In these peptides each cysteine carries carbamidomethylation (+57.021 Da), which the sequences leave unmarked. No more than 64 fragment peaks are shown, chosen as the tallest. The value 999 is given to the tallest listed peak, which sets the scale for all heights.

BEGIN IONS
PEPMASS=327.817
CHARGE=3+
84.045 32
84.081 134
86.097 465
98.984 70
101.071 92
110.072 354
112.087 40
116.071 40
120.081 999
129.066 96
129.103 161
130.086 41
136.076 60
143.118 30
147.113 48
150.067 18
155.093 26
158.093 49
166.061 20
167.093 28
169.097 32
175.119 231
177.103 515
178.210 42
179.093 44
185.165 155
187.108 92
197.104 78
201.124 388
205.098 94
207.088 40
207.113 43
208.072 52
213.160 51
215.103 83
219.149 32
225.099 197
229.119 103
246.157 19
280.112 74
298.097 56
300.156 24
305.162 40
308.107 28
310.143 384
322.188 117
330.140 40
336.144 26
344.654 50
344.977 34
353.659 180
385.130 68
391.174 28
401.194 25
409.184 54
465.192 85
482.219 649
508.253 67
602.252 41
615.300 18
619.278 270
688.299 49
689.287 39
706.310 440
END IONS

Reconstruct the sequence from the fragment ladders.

The precursor at m/z 327.817, charge 3+, has a neutral mass of 980.429 Da.

y ladder (C-terminus first), start = water + proton (19.018):
y1 175.119: +156.101 = R
y2 322.188: +147.069 = F
y3 482.219: +160.031 = C(+57.02)
y4 619.278: +137.059 = H
y5 706.310: +87.032 = S
Final y -> MH+: 275.13 = perhaps F + Q, or K + M(+15.99) (order unknown)

These singly charged ions give only part of the sequence: {275.13}SHCFR.

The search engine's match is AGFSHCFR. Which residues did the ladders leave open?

275.13 = AGF (calculated 275.127)
Its calculated mass is 980.429 Da, and the precursor gives 980.429.

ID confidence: secure
Peak annotations: {"a2": 101.071, "imm H": 110.072, "imm R-NH3": 112.087, "imm F": 120.081, "b2": 129.066, "y1-NH3": 158.093, "y1": 175.119, "internal GF-CO": 177.103, "internal SH-CO": 197.104, "internal GF": 205.098, "internal SH-H2O": 207.088, "internal SH": 225.099, "internal CF-CO": 280.112, "internal HC": 298.097, "y2-NH3": 305.162, "internal CF": 308.107, "y4++": 310.143, "y2": 322.188, "y5-H2O++": 344.654, "y5++": 353.659, "internal SHC": 385.130, "y3-NH3": 465.192, "y3": 482.219, "y4-NH3": 602.252, "y4": 619.278, "y5-H2O": 688.299, "y5-NH3": 689.287, "y5": 706.310}